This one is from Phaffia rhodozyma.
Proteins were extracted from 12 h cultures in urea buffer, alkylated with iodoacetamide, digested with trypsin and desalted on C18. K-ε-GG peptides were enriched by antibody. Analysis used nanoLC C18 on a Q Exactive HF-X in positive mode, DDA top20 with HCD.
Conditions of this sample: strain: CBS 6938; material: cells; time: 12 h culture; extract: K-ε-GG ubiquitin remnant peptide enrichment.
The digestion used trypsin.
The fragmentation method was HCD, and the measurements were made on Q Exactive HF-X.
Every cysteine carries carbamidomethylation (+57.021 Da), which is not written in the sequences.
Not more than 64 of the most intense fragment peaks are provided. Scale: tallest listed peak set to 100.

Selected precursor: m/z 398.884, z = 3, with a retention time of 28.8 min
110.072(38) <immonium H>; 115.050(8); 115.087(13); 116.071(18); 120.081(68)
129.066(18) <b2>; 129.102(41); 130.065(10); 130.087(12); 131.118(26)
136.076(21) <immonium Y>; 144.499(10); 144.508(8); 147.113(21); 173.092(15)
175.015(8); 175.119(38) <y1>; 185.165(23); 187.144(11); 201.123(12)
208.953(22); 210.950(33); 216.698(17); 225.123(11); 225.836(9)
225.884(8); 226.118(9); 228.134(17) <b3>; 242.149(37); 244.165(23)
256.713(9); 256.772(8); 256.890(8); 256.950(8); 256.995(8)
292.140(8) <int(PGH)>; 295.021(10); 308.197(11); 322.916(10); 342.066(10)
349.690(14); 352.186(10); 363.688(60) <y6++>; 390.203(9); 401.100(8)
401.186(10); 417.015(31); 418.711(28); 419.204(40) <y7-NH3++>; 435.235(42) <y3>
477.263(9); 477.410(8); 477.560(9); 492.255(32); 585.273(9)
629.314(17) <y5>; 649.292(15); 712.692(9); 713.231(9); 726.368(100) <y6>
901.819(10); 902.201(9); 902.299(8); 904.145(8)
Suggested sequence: AGVLQPGHPYR
Confidence: secure, 99%
Formula: C54H83N17O14
Theoretical neutral mass: 1193.6305 Da
Intensity explained: 33%
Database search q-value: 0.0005
Observed mass: 1193.630 Da
Order taken from the database: A1-G2, L4-Q5, G7-H8, P9-Y10